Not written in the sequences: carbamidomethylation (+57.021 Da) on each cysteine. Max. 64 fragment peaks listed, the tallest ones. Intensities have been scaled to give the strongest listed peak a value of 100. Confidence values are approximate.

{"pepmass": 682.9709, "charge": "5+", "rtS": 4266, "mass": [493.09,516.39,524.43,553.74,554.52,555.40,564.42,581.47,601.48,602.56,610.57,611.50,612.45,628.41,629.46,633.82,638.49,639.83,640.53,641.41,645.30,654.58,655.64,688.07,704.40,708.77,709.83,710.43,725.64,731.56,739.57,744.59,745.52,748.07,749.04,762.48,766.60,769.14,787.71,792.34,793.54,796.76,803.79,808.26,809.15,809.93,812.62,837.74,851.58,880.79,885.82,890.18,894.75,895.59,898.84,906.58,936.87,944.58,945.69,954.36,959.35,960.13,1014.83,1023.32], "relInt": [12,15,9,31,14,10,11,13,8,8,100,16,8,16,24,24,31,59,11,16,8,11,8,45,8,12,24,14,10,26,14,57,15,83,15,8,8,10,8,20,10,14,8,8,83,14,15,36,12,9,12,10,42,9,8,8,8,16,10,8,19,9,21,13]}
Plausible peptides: {"IQVRLGEHN[+0.9840]INVLEGNEQFIDAANIIKHPK": "low", "IQ[+0.9840]VRLGEHNINVLEGNEQFIDAANIIKHPK": "very low", "IQVRLGEHNIN[+0.9840]VLEGNEQFIDAANIIKHPK": "very low"}
Localization is not certain.
Organism: Mus musculus
Neutral mass: 3409.818 Da
Ion assignments (top candidate):
- y10++, 553.74
- b10++, 581.47
- b5+ or y11++, 610.57
- b11++, 638.49
- b17+++, 639.83
- b12++, 688.07
- b13++, 744.59
- y13++, 748.07
- b14++, 809.15
- b15++, 837.74
- b16++, 894.75
- b18++, 1023.32

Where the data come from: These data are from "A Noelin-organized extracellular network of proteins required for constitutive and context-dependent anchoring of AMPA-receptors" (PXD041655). Organisms in this study: Mus musculus and Rattus norvegicus. Conditions of this sample: method: Orbitrap Elite, nanoLC-MS/MS, CID top-10, positive; genotype: Noelin-1 knockout; treatment: affinity purification with anti-Noelin-1 antibody (commercial). Peptides were generated by digestion with trypsin. The experiment used CID for fragmentation. Fragment masses are of low resolution, good to about 0.5 m/z.